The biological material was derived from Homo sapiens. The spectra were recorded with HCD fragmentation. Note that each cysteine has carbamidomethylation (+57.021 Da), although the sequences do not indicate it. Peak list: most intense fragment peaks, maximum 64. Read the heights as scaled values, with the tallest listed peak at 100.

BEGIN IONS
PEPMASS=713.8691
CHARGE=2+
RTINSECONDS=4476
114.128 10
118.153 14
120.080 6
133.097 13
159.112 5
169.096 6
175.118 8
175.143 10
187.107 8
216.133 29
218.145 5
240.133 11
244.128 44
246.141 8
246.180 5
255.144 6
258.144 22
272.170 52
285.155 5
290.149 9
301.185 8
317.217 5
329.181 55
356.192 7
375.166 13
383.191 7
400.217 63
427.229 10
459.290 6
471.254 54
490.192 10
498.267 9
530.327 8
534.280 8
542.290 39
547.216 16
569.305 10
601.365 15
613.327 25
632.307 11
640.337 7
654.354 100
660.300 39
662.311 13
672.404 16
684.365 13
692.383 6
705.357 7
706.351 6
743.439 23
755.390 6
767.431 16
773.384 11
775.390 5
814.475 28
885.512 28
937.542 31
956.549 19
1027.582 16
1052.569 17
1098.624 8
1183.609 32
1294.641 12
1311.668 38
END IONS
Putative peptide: KAEAAAAAMATPARP - probable
Chemical formula: C60H103N19O19S
Calculated monoisotopic mass: 1425.7398 Da
Precursor error: -11.3 ppm
Bonds covered: 8 of 14
Residues whose order the peaks leave open: K1-E3, M9-A13
Peaks accounted for: 255.14 [y2-NH3]; 272.17 [y2]; 285.16 [AAAA internal]; 301.19 [a3]; 329.18 [b3]; 375.17 [AMAT internal]; 383.19 [b4-NH3]; 400.22 [b4]; 471.25 [b5]; 542.29 [b6]; 613.33 [b7]; 684.37 [b8]; 705.36 [prec-NH3(2+)]; 1294.64 [b14-NH3]; 1311.67 [b14]